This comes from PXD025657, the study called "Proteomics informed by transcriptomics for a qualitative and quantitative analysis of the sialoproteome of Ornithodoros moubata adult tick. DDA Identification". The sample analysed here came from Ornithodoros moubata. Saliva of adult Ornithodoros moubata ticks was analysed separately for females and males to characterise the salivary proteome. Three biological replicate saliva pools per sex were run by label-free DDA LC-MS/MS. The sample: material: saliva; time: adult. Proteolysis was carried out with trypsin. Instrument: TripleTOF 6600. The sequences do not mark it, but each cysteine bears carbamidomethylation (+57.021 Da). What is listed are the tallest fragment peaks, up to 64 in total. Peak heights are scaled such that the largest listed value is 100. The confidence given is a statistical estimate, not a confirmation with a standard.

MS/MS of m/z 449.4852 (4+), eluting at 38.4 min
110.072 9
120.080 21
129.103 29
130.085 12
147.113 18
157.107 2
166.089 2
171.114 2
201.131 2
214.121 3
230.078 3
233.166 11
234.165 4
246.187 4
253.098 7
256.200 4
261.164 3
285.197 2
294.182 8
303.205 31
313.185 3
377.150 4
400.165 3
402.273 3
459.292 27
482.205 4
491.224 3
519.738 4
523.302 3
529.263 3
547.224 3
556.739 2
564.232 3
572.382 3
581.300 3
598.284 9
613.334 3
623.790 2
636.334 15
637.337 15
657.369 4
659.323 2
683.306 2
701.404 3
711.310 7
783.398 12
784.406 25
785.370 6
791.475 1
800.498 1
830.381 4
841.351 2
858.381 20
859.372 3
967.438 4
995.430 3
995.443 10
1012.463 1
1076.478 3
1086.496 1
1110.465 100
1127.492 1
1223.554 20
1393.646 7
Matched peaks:
- 147.113: y1
- 303.205: y3
- 402.273: y4
- 459.292: y5
- 572.382: y6
- 800.498: y8
- 313.185: y9^3
- 711.310: b5
- 858.381: b6
- 995.443: b7
- 1110.465: b8
- 1223.554: b9
- 1393.646: b11
- 129.103: y1-H2O
- 130.085: y1-NH3
- 841.351: b6-NH3
- 547.224: b8-NH3^2
- 830.381: a6
- 171.114: internal LG
- 214.121: internal GVG
- 400.165: internal FHD
- 110.072: immonium H
- 120.080: immonium F
First choice: FDREYFHDLLGVGVK
Estimated probability: 99%
Elemental formula: C84H123N21O23
Monoisotopic mass: 1793.9101 Da
Cleavages seen: 9 of 14
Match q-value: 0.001